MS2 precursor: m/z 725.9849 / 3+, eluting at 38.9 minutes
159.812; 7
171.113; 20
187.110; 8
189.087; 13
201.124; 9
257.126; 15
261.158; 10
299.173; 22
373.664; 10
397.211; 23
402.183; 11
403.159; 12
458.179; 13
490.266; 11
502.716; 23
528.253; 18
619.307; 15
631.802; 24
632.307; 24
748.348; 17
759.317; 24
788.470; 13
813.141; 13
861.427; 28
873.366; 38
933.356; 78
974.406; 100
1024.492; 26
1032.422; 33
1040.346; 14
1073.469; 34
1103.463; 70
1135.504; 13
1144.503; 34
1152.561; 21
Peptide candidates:
- STEDRDNDVAVTNC(+57.02)AMSYK (99%)
Modifications: carbamidomethylation on C14 | Theoretical neutral mass: 2174.9208 Da | Precursor mass error: +5.5 ppm | Backbone bonds with an ion: 9 of 18 | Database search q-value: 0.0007 | Source protein: Tenascin-R (Tnr, Q8BYI9) | Residues: 1277-1295 | Taxon: Mus musculus | Peptide ends: one end was not made by the enzyme | Order not fixed by the main ion series: S1-T2, E3-D8, C14-A15, S17-K19
Annotated peaks:
159.812; 7 = unassigned
171.113; 20 = VA internal
187.110; 8 = unassigned
189.087; 13 = b2
201.124; 9 = VT internal
257.126; 15 = unassigned
261.158; 10 = unassigned
299.173; 22 = unassigned
373.664; 10 = unassigned
397.211; 23 = y3
402.183; 11 = unassigned
403.159; 12 = unassigned
458.179; 13 = b8-H2O^2
490.266; 11 = unassigned
502.716; 23 = unassigned
528.253; 18 = y4
619.307; 15 = unassigned
631.802; 24 = unassigned
632.307; 24 = unassigned
748.348; 17 = unassigned
759.317; 24 = y6
788.470; 13 = unassigned
813.141; 13 = unassigned
861.427; 28 = unassigned
873.366; 38 = y7
933.356; 78 = b8
974.406; 100 = y8
1024.492; 26 = unassigned
1032.422; 33 = b9
1040.346; 14 = unassigned
1073.469; 34 = y9
1103.463; 70 = b10
1135.504; 13 = unassigned
1144.503; 34 = y10
1152.561; 21 = unassigned

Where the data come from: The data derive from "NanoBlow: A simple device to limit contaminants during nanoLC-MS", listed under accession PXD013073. The sample originates from Mus musculus. Whole mouse brain lysed in SDC, reduced/alkylated, trypsin digested, HLB-SPE cleanup; Easy-nLC 1000 with 7 cm C18-AQ column, 12 or 120 min gradients, Q Exactive positive mode, top-15 DDA HCD. Conditions of this sample: material: brain tryptic digest; dose: 100 ng peptide injected. The protease here was trypsin. The measurements used Q Exactive as the mass spectrometer and HCD for fragmentation.